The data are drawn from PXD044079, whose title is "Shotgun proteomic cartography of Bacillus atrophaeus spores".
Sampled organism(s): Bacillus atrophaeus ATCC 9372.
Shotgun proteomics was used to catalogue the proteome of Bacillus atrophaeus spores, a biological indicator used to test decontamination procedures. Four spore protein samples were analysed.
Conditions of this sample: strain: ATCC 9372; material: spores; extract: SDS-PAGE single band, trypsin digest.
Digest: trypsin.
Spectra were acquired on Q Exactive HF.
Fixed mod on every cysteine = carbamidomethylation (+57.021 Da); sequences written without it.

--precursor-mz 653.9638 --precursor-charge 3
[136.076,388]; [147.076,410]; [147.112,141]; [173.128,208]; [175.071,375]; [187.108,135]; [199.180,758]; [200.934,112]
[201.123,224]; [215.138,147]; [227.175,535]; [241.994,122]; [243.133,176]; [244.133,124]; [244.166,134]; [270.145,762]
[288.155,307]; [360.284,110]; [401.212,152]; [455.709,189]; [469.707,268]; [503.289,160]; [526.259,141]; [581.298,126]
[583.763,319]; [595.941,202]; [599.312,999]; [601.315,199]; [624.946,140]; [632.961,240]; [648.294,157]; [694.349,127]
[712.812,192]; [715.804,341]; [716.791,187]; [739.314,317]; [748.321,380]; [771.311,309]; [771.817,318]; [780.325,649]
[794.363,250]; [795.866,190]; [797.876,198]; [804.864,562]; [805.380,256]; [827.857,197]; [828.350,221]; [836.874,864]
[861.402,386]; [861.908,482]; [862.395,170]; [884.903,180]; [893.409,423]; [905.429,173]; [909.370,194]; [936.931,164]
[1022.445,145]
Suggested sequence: SSLIEAVAELDEELM(+15.99)EK with a calcium ion in place of two protons (+37.947 Da); the site is not settled [probable]
From protein: Elongation factor G (fusA, A0ABN3ZF15)
Fragment assignments: 147.112 is y1 +K | 794.363 is y6 | 715.804 is y12(2+) | 780.325 is y13(2+) +E | 836.874 is y14(2+) +I | 893.409 is y15(2+) +L | 595.941 is y15(3+) | 936.931 is y16(2+) +S | 175.071 is b2 +SS | 288.155 is b3 +L | 601.315 is b6 +IEA | 748.321 is y13-64(2+) | 771.311 is y13-18(2+) | 771.817 is y13-17(2+) | 804.864 is y14-64(2+) | 827.857 is y14-18(2+) | 828.350 is y14-17(2+) | 884.903 is y15-17(2+) | 270.145 is b3-18 | 147.076 is a2 | 648.294 is p-17(3+)